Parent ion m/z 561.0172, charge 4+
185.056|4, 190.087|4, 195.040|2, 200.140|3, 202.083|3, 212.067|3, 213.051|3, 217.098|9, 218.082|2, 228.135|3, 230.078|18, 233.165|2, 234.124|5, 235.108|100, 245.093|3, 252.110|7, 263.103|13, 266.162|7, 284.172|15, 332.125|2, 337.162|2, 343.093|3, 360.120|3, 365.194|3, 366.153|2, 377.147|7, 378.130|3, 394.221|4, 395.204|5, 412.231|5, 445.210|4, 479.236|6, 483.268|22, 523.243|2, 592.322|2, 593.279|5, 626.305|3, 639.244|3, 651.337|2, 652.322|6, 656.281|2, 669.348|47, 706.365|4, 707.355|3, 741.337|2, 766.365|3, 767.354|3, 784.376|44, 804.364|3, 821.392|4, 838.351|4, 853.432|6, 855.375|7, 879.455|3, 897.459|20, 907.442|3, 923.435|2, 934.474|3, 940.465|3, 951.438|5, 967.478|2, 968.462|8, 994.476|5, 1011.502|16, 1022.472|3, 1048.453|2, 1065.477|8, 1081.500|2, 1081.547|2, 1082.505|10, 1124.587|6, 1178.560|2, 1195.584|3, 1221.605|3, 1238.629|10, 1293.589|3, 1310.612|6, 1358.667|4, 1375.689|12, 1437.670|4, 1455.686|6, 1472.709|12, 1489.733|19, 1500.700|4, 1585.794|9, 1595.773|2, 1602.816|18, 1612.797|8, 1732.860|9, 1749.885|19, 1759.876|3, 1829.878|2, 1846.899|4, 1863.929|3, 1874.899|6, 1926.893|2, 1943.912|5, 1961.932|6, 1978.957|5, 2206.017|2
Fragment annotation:
200.140	internal IN-CO
202.083	internal DN-CO
228.135	internal IN
230.078	internal DN
235.108	a2
245.093	b2-H2O
252.110	internal NH
263.103	b2
266.162	y2-H2O
284.172	y2
337.162	internal AQH
360.120	b3-H2O
365.194	internal INH
366.153	internal NHN
377.147	internal FDN
378.130	b3
394.221	y3-H2O
395.204	y3-NH3
412.231	y3
479.236	internal INHN
483.268	y4
523.243	internal WAQH
639.244	b5
652.322	y5-NH3
669.348	y5
766.365	y6-H2O
767.354	y6-NH3
784.376	y6
879.455	y7-H2O
897.459	y7
994.476	y8-NH3
1011.502	y8
1124.587	y9
1221.605	y10-NH3
1238.629	y10
1358.667	y11-NH3
1375.689	y11
1472.709	y12-NH3
1489.733	y12
1585.794	y13-NH3
1602.816	y13
1732.860	y14-NH3
1749.885	y14
1846.899	y15-NH3
1863.929	y15
1961.932	y16-NH3
1978.957	y16
Peptide call: DFDNFINHNLNLDWAQHK (prob. 99%)
Source protein: Nucleoporin NIC96 (NIC96, P34077)
Protein positions: 135-152
Taxon: Saccharomyces cerevisiae
Measured neutral mass: 2240.040 Da
Residues the ladder does not order: D1-F2, H17-K18

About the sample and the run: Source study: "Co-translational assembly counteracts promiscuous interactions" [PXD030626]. Sampled organism(s): Saccharomyces cerevisiae. Recorded for this sample: material: affinity pull-down eluate. The proteins were cleaved with trypsin. Instrument used: Orbitrap Fusion Lumos. Fragment m/z values are singly charged equivalents where a charge could be assigned, and as recorded otherwise.